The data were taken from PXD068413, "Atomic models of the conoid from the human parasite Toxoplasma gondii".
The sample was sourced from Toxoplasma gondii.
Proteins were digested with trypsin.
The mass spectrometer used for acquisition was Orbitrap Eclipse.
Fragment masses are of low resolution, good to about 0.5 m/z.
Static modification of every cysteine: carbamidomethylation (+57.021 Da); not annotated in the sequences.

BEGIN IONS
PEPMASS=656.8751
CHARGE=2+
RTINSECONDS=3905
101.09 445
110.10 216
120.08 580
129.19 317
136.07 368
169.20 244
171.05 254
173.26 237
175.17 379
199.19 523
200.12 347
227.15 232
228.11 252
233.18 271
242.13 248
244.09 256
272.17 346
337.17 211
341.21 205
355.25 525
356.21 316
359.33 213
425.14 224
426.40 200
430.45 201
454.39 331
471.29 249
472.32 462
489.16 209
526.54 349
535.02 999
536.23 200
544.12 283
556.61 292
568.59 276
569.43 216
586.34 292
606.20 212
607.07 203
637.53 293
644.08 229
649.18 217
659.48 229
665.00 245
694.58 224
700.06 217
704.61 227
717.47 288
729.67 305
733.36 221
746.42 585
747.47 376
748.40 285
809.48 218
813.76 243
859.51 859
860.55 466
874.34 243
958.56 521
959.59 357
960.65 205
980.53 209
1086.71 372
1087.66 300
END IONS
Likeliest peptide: LLQVLCNPSLR
Confidence in the match: 0.99
Modifications: only the fixed ones
Chemical formula: C57H101N17O16S
Backbone bonds with an ion: 7 of 10
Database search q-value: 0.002
Species: Toxoplasma gondii
Residues the ladder does not order: P8-L10
Assignments: 175.17 [y1]; 199.19 [a2]; 227.15 [b2]; 355.25 [b3]; 426.40 [a4]; 430.45 [y7++]; 454.39 [b4]; 472.32 [y4]; 544.12 [y9++]; 586.34 [y5]; 746.42 [y6]; 859.51 [y7]; 860.55 [y7 isotope]; 958.56 [y8]; 959.59 [y8 isotope]; 1086.71 [y9]; 1087.66 [y9 isotope]